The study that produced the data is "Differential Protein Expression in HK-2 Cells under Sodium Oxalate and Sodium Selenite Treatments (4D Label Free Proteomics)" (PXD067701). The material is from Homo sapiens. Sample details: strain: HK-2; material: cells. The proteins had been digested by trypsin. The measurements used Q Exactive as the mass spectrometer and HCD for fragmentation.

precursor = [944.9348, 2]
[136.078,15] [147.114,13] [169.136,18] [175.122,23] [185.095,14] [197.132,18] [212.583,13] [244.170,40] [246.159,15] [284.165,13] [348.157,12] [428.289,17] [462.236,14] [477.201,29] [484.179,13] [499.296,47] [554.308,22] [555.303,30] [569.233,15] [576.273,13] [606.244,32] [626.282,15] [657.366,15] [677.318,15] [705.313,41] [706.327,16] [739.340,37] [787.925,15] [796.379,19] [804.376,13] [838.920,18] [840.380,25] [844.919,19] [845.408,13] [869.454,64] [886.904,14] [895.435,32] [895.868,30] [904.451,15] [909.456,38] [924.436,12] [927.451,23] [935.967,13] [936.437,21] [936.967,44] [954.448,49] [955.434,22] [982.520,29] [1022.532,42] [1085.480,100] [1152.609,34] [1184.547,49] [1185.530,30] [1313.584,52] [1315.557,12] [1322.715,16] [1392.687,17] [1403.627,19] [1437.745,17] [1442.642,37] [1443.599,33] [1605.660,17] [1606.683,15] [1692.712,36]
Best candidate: VPSYEEVMNTNYSEAR
Assignment confidence: firm
PTMs: none; Calculated monoisotopic mass: 1887.8309 Da; Backbone bonds with an ion: 12 of 15; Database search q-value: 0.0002; Protein: Transmembrane protein 51 (TMEM51, Q9NW97); Precursor neutral mass: 1887.855 Da
Explained peaks:
| m/z | ion |
|---|---|
| 136.078 | immonium Y |
| 169.136 | a2 |
| 175.122 | y1 |
| 197.132 | b2 |
| 246.159 | y2 |
| 284.165 | b3 |
| 348.157 | PSY internal |
| 462.236 | y4 |
| 477.201 | PSYE internal |
| 576.273 | b5 |
| 606.244 | PSYEE internal |
| 677.318 | a6 |
| 705.313 | b6 |
| 739.340 | y6 |
| 804.376 | b7 |
| 840.380 | y7 |
| 936.437 | p-17^2 |
| 954.448 | y8 |
| 1085.480 | y9 |
| 1184.547 | y10 |
| 1313.584 | y11 |
| 1442.642 | y12 |
| 1605.660 | y13 |
| 1692.712 | y14 |